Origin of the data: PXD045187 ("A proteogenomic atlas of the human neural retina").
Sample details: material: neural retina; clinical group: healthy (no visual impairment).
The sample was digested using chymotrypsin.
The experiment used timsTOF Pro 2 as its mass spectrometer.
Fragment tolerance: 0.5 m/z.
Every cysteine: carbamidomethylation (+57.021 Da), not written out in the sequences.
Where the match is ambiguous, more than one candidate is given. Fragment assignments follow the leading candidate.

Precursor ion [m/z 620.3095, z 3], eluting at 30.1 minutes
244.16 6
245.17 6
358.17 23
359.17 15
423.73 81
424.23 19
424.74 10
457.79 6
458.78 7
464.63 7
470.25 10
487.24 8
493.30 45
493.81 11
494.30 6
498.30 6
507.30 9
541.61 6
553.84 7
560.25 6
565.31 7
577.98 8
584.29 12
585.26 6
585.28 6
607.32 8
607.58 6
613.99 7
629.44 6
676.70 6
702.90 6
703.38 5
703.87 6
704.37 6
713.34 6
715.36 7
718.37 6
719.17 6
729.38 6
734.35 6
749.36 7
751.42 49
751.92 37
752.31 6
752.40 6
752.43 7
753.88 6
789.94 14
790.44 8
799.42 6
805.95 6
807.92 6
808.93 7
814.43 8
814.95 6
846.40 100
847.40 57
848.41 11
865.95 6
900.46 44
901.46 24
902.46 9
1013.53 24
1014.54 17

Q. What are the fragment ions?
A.
y2-H2O	245.17
b4	358.17
y7 2+	423.73
y4-H2O	487.24
b10 2+	507.30
b6-H2O	584.29
y11 2+	629.44
y12 2+	702.90
b7	715.36
y6	749.36
y13 2+	751.42
b15-H2O 2+	789.94
y14 2+	808.93
y7	846.40
y15 2+	865.95
b9	900.46
b9 isotope	901.46
b10	1013.53
b10 isotope	1014.54

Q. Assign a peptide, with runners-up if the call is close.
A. AGNDPFLKGIPEDKNPF [strong]

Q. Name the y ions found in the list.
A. y6, y7, y11, y12, y13, y14 and y15.